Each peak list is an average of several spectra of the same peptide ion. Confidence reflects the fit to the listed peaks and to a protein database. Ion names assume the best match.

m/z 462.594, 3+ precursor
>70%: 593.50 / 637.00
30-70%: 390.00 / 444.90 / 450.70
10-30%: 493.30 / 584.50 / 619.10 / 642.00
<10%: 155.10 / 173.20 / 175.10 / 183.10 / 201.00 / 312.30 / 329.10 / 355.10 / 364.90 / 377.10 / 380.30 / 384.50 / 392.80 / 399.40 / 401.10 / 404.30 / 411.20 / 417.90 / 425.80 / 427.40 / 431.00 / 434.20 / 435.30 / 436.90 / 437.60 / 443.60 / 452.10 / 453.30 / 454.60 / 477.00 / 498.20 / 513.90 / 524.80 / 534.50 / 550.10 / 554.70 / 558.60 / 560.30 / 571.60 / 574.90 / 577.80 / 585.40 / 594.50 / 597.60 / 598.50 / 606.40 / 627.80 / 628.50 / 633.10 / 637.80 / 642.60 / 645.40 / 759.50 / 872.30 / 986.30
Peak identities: [(312.30, "y2"), (498.20, "y3"), (645.40, "y4"), (380.30, "y5++"), (872.30, "y6"), (436.90, "y6++"), (493.30, "y7++"), (550.10, "y8++"), (593.50, "y9++"), (637.00, "y10++"), (201.00, "b2"), (444.90, "b8++"), (584.50, "y9-H2O++"), (390.00, "y9-H2O+++"), (627.80, "y10-H2O++"), (183.10, "b2-H2O"), (173.20, "a2")]
Possible peptides:
#1 ISSLLLNFWHR [near certain]
PTMs: none
Elemental formula: C66H100N18O15
Monoisotopic mass: 1384.7616 Da
Matched intensity: 64%
Backbone bonds with an ion: 9 of 10
From protein: Protein phosphatase methylesterase 1 (ppe1, Q9P7D2)
Position in protein: 314-324
Stretches of unproven order: H10-R11

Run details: The biological material was derived from Schizosaccharomyces pombe. Frag. method: CID. Low-resolution MS/MS; allow 0.5 m/z on fragment masses.